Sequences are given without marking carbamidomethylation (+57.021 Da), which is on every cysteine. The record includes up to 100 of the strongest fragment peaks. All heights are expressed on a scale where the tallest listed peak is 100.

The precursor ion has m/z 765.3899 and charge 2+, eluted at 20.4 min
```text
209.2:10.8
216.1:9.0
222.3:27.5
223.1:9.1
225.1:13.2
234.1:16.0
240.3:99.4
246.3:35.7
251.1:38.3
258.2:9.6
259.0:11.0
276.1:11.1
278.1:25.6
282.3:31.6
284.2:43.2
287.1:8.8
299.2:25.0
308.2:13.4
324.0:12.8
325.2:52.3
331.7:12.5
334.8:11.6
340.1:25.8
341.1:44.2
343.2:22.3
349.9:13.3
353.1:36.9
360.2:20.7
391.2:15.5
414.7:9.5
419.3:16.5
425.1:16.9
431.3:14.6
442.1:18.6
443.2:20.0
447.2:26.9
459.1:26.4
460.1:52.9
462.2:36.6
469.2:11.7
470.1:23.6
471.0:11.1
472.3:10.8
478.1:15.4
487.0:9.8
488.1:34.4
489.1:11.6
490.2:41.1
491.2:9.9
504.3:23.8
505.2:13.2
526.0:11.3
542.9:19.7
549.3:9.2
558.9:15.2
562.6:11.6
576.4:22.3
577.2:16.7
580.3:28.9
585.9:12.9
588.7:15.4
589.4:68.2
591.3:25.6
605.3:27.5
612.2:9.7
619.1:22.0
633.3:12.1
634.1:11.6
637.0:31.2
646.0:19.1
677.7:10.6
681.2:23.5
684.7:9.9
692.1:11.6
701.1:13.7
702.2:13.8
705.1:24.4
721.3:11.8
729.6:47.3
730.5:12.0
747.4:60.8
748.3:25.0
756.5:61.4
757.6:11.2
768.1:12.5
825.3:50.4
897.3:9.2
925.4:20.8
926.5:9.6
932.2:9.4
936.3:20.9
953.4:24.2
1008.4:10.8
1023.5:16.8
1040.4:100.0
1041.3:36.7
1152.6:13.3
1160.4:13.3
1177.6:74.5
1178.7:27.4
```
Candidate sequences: {"APALHSQGYTGSNVK": "99%"}
PTMs: none | Calculated monoisotopic mass: 1528.7634 Da | Mass error: +1.2 ppm | Intensity explained: 38% | Source protein: Subtilisin E (aprE, P04189) | Observed mass: 1528.765 Da
Assignments: 1040.4 -> y10, 240.3 -> b3, 1177.6 -> y11, 589.4 -> y11++, 756.5 -> parent-H2O++, 325.2 -> a4, 825.3 -> y8, 490.2 -> b5, 353.1 -> b4, 1041.3 -> y10 isotope, 246.3 -> y2, 605.3 -> y6, 1178.7 -> y11 isotope, 447.2 -> y4, 953.4 -> y9, 504.3 -> y5, 925.4 -> b9, 360.2 -> y3, 1152.6 -> b12-H2O, 472.3 -> b5-H2O, 1008.4 -> b10-H2O, 491.2 -> b5 isotope, 926.5 -> b9 isotope, 549.3 -> a6

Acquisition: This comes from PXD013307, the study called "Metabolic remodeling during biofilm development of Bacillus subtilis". Origin (species): Bacillus subtilis subsp. subtilis NCIB 3610 = ATCC 6051 = DSM 10. Recorded for this sample: strain: NCIB 3610; material: pellicle biofilm cells; time: 32 h. The peptides result from digestion with trypsin. Dissociation method: HCD. Expect fragment mass errors of up to 0.5 m/z.